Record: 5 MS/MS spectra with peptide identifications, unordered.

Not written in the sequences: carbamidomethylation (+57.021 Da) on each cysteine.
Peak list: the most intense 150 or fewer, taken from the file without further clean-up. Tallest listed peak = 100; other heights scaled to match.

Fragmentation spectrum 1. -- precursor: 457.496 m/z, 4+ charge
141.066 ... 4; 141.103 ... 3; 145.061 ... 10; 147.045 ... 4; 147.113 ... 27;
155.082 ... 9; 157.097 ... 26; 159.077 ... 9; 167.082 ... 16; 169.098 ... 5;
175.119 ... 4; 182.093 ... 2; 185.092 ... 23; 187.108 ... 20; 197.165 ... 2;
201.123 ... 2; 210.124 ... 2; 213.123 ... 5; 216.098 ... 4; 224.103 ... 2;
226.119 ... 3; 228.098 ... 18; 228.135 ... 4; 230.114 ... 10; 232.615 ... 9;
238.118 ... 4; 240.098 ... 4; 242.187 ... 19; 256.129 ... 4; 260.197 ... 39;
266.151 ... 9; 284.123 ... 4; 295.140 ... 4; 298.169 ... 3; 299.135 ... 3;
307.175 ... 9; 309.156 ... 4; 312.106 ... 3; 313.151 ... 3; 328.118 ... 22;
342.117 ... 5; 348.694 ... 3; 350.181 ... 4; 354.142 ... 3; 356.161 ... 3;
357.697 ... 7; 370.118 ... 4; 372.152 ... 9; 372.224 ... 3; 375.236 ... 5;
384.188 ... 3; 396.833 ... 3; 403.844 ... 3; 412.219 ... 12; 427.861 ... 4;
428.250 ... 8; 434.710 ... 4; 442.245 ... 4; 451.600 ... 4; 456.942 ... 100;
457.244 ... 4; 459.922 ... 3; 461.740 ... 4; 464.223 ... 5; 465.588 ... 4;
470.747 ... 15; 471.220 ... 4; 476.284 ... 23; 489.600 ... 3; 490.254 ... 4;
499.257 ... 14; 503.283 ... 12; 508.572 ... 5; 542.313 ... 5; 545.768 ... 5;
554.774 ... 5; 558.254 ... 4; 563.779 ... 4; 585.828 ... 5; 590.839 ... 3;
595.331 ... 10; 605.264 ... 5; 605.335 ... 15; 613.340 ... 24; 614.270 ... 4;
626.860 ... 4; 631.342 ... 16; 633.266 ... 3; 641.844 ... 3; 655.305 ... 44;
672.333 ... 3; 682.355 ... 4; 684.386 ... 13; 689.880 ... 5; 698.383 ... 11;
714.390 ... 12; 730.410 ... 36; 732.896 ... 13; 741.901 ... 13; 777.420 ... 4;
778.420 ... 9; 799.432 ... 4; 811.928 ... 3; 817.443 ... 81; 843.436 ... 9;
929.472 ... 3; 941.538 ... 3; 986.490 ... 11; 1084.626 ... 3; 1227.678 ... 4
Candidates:
1. IKADKADKAAASGPASASAP	90%
Mods: none
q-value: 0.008
Taxon: Mus musculus
Neutral mass: 1825.955 Da
Order not shown by the fragments: I1-K2, A3-D4, K5-A9, A19-P20
Peak labels:
187.108 y_2+
242.187 b_2+
428.250 b_4+
941.538 b_9+
542.313 b_11++
585.828 b_12++
1227.678 b_13+
442.245 b_14+++
698.383 b_15++
741.901 b_16++
777.420 b_17++
169.098 y_2-H2O+
256.129 y_3-H2O+
605.335 b_13-H2O++
732.896 b_16-H2O++
811.928 b_18-H2O++

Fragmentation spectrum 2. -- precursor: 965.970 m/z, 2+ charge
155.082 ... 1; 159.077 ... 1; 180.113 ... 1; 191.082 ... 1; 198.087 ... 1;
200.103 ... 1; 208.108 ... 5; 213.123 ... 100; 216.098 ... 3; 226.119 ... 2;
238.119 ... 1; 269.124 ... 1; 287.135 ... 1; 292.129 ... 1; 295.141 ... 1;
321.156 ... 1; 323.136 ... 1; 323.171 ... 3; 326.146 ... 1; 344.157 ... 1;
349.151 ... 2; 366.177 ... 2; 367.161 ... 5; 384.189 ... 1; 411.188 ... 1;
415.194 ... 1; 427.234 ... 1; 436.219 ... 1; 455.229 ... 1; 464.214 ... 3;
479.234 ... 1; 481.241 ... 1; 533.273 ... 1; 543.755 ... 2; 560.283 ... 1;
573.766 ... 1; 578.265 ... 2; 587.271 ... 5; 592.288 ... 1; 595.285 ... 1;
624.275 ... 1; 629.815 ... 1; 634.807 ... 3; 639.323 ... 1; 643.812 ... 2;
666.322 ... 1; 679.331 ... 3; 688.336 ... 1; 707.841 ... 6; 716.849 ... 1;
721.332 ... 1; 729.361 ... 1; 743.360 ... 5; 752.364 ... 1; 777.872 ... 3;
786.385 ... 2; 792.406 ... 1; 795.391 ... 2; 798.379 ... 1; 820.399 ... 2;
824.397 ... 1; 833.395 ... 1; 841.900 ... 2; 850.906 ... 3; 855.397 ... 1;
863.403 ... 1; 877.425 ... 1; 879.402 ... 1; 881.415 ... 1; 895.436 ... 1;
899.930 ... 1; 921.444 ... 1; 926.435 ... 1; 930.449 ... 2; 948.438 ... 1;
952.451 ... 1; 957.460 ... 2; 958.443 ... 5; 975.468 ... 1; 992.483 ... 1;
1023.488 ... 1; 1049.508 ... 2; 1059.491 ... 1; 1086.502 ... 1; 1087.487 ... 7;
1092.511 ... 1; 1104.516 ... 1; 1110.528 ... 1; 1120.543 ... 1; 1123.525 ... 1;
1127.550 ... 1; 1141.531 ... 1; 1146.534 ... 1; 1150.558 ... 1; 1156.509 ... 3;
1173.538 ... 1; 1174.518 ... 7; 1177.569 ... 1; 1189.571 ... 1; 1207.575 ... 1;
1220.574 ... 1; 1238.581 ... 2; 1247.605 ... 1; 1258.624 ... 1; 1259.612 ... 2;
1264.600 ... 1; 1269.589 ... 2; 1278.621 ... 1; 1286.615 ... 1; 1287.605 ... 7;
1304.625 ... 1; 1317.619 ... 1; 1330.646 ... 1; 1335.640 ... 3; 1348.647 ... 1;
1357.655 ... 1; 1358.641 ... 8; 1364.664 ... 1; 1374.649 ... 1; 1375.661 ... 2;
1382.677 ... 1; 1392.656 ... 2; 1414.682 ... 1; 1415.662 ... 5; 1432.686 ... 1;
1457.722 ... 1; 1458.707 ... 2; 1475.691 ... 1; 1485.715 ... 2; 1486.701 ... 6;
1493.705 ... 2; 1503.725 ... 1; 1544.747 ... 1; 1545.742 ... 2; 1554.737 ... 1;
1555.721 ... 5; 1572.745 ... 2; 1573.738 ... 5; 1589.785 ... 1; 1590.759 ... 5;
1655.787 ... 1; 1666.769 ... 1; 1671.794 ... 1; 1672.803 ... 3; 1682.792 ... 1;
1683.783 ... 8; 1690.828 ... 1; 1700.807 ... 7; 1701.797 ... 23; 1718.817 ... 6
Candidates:
1. QPTGPPPYHESLAGASQPP	90%
Mods: none
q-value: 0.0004
Taxon: Mus musculus
Neutral mass: 1929.925 Da
Order not shown by the fragments: Q1-P2, T3-G4, P6-H9, S11-L12
Peak labels:
213.123 y_2+
226.119 b_2+
384.189 b_4+
481.241 b_5+
975.468 b_9+
1104.516 b_10+
1304.625 b_12+
1375.661 b_13+
688.336 b_13++
1432.686 b_14+
716.849 b_14++
1503.725 b_15+
752.364 b_15++
1590.759 b_16+
1718.817 b_17+
323.171 y_3-H2O+
411.188 y_4-NH3+
1238.581 y_12-H2O+
1335.640 y_13-H2O+
208.108 b_2-H2O+
366.177 b_4-H2O+
367.161 b_4-NH3+
464.214 b_5-NH3+
560.283 b_6-H2O+
820.399 b_8-H2O+
958.443 b_9-NH3+
479.234 b_9-H2O++
1086.502 b_10-H2O+
1087.487 b_10-NH3+
543.755 b_10-H2O++
1173.538 b_11-H2O+
1174.518 b_11-NH3+
587.271 b_11-H2O++
1286.615 b_12-H2O+
1287.605 b_12-NH3+
643.812 b_12-H2O++
1357.655 b_13-H2O+
1358.641 b_13-NH3+
679.331 b_13-H2O++
1414.682 b_14-H2O+
1415.662 b_14-NH3+
707.841 b_14-H2O++
1485.715 b_15-H2O+
1486.701 b_15-NH3+
743.360 b_15-H2O++
1572.745 b_16-H2O+
1573.738 b_16-NH3+
1700.807 b_17-H2O+
1701.797 b_17-NH3+
850.906 b_17-H2O++
899.930 b_18-NH3++
1690.828 a_17+
957.460 precursor-NH3++
155.082 GP internal
159.077 TG internal
198.087 SQ-H2O internal
200.103 AGA internal
216.098 SQ internal
269.124 ASQ-H2O internal
287.135 ASQ internal
344.157 GASQ internal
455.229 PPPY internal
592.288 PPPYH internal
624.275 PPYHE internal
721.332 PPPYHE internal

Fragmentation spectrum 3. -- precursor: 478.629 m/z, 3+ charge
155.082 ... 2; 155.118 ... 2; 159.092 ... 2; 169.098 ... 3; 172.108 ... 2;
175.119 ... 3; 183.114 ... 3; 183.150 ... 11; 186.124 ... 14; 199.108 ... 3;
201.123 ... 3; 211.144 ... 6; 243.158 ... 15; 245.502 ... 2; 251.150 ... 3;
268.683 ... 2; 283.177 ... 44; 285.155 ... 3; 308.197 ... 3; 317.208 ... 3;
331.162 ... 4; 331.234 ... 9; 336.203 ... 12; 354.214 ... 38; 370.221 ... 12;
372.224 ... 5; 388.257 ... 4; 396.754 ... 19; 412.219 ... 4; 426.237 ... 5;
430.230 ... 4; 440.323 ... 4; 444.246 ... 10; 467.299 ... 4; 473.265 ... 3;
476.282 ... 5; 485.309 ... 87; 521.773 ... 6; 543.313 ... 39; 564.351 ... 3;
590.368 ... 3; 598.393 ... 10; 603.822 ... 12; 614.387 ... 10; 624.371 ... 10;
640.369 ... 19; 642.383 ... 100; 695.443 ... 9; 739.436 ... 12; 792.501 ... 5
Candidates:
1. DSKIVVPPLPGKAL	99%
Mods: none
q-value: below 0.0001
Taxon: Mus musculus
Neutral mass: 1432.865 Da
Order not shown by the fragments: D1-K3, K12-L14
Peak labels:
331.234 y_3+
388.257 y_4+
485.309 y_5+
243.158 y_5++
598.393 y_6+
695.443 y_7+
792.501 y_8+
396.754 y_8++
331.162 b_3+
444.246 b_4+
543.313 b_5+
642.383 b_6+
739.436 b_7+
370.221 b_7++
426.237 b_4-H2O+
624.371 b_6-H2O+
614.387 a_6+
155.082 PG internal
183.150 PL-CO internal
186.124 GK internal
211.144 PL internal
283.177 PGK internal
308.197 PPL internal
354.214 PGKA internal
440.323 KIVV internal
564.351 PLPGKA internal
590.368 PPLPGK internal

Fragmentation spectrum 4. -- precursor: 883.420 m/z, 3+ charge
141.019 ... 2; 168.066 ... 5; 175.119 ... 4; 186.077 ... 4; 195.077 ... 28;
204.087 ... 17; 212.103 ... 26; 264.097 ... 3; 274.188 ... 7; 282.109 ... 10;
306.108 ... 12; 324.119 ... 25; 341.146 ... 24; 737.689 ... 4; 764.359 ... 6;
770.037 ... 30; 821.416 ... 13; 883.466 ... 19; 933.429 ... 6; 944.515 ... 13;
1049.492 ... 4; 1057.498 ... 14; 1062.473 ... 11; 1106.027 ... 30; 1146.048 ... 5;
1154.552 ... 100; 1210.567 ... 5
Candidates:
1. NPEPPPPRSHYSNIEANESEEVR	90%
Mods: none
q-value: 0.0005
Taxon: Mus musculus
Neutral mass: 2647.238 Da
Order not shown by the fragments: N1-P2, P6-I14, A16-E21
Peak labels:
175.119 y_1+
274.188 y_2+
933.429 y_8+
1062.473 y_9+
1057.498 y_18++
1106.027 y_19++
1154.552 y_20++
770.037 y_20+++
212.103 b_2+
341.146 b_3+
1146.048 y_20-NH3++
1210.567 y_21-NH3++
195.077 b_2-NH3+
324.119 b_3-NH3+

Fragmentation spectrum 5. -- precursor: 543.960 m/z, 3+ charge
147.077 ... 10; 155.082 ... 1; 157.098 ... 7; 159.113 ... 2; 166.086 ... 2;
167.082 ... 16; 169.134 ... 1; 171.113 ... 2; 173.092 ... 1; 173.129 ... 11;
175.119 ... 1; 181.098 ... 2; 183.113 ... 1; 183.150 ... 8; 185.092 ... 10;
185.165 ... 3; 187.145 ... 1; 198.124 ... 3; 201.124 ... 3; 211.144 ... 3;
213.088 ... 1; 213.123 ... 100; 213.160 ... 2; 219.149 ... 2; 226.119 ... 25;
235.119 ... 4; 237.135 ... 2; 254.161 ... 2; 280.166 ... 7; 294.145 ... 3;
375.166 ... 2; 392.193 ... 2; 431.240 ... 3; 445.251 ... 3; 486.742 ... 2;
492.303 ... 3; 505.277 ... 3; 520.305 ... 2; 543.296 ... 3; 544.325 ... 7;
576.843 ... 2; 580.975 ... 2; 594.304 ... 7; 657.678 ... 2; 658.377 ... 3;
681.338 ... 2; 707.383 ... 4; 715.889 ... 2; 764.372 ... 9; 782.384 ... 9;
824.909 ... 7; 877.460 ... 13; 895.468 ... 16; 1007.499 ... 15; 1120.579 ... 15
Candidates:
1. LPPHVYSTPQPSLPP	90%
Mods: none
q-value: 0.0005
Taxon: Mus musculus
Neutral mass: 1628.858 Da
Order not shown by the fragments: L1-P2, P3-H4, V5-Y6, S7-T8, P9-Q10, P11-L13
Peak labels:
213.123 y_2+
211.144 b_2+
445.251 b_4+
707.383 b_6+
895.468 b_8+
1120.579 b_10+
877.460 b_8-H2O+
183.150 a_2+
157.098 PS-CO internal
167.082 PS-H2O internal
173.129 SL-CO internal
183.113 SL-H2O internal
185.092 PS internal
198.124 PQ-CO internal
201.124 SL internal
226.119 PQ internal
235.119 PH internal
237.135 HV internal
431.240 PPHV internal
594.304 PPHVY internal
681.338 PPHVYS internal

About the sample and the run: The study identifies MHC class II peptides from Francisella tularensis presented by mouse bone marrow-derived dendritic cells infected with the LVS strain or its dsbA deletion mutant, with lipopolysaccharide-stimulated uninfected cells as controls. It also compares the proteomes of in vitro cultured LVS and LVS dsbA mutant bacteria by label-free quantitation. Keep in mind that nobody digested this sample with a protease before measuring it. Analysis was carried out on Q Exactive.